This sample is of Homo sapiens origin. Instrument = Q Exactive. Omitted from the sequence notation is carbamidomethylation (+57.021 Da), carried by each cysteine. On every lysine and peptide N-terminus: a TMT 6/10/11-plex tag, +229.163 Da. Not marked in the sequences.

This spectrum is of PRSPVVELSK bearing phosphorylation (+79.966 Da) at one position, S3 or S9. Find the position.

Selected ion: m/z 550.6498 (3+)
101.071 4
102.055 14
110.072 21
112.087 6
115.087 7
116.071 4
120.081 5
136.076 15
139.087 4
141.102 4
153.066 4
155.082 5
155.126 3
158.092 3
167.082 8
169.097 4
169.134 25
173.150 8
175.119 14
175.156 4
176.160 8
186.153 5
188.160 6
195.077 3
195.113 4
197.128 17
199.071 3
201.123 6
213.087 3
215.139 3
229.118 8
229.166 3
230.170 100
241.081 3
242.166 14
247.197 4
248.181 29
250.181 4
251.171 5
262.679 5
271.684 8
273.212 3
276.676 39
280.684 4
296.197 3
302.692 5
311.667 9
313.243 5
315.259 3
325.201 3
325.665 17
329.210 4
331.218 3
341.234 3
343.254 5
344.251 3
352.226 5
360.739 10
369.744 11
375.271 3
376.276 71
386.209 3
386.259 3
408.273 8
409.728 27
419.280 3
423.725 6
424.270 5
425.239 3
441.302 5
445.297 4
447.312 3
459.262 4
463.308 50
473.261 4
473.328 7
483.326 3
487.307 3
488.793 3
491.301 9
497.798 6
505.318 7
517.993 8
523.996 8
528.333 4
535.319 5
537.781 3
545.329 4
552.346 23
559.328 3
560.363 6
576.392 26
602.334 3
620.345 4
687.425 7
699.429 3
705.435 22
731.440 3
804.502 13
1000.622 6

On the basis of y2+ at 463.308, y3+ at 576.392 and y4+ at 705.435, the site that fits is S3, not S9. The modification is on S3: PRS(ph)PVVELSK.

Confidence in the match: 0.99
Interpreted peaks: 102.055: imm. E, 112.087: imm. R-NH3, 230.170: intact tag, 242.166: b2++, 276.676: b3-H3PO4++, 296.197: int(PVV), 325.201: b4-H3PO4++, 325.665: b3++, 376.276: y1+, 423.725: b5++, 424.270: b6-H3PO4++, 425.239: int(PVVE), 445.297: y2-H2O+, 463.308: y2+, 473.261: b6++, 483.326: b2+, 488.793: b7-H3PO4++, 517.993: prec-H3PO4+++, 537.781: b7++, 545.329: b8-H3PO4++, 552.346: b3-H3PO4+, 576.392: y3+, 687.425: y4-H2O+, 705.435: y4+, 804.502: y5+, 1000.622: y7+